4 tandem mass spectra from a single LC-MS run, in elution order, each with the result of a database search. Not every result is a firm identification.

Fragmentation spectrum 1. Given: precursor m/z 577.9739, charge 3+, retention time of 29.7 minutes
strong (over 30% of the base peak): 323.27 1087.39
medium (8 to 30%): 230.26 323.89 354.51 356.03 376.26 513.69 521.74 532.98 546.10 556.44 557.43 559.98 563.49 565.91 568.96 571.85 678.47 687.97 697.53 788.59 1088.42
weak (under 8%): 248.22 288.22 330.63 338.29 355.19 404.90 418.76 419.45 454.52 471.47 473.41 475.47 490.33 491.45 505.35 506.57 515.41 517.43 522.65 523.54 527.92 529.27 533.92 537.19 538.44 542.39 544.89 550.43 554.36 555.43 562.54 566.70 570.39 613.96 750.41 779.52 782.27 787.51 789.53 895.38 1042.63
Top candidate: unassigned
Measured neutral mass: 1730.900 Da

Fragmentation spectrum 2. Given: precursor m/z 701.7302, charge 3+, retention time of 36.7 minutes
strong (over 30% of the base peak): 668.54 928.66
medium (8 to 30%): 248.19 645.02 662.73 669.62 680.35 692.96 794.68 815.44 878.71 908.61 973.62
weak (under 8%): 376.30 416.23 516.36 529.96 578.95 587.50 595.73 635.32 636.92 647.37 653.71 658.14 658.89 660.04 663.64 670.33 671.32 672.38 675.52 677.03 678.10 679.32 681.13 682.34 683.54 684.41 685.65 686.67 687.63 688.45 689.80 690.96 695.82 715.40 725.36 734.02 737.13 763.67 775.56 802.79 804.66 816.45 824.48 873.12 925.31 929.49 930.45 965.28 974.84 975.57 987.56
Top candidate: no peptide assigned
Measured neutral mass: 2102.169 Da

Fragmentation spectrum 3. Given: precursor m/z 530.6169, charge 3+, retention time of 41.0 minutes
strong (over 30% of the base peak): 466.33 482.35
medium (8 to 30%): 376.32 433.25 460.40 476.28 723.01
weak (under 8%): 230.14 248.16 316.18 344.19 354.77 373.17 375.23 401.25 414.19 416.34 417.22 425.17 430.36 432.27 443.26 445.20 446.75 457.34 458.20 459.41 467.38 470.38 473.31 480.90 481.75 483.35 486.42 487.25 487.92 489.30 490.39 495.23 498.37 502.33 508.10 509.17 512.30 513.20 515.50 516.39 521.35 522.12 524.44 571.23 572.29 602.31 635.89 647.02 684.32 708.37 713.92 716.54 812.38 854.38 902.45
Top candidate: no peptide assigned
Measured neutral mass: 1588.829 Da

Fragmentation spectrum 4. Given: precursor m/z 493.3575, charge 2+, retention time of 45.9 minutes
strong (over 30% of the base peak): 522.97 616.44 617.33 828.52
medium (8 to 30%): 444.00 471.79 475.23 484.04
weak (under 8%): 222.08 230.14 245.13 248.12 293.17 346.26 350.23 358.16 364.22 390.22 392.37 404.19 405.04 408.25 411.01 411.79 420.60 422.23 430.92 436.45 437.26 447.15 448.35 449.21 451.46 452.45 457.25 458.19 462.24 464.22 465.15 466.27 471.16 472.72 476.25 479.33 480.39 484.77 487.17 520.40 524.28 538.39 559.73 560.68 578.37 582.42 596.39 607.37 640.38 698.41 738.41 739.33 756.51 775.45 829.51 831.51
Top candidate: not identified
Measured neutral mass: 984.700 Da

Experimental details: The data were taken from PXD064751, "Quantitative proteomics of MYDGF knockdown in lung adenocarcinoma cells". The material is from Homo sapiens. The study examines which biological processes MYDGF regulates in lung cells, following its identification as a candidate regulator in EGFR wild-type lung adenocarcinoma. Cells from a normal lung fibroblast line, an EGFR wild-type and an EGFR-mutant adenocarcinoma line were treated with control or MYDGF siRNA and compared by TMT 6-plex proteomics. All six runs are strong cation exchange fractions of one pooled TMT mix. Proteins were subjected to digestion with trypsin. Fragmentation was carried out by CID, with Orbitrap Fusion Lumos as the instrument. Low-resolution MS/MS; allow 0.5 m/z on fragment masses.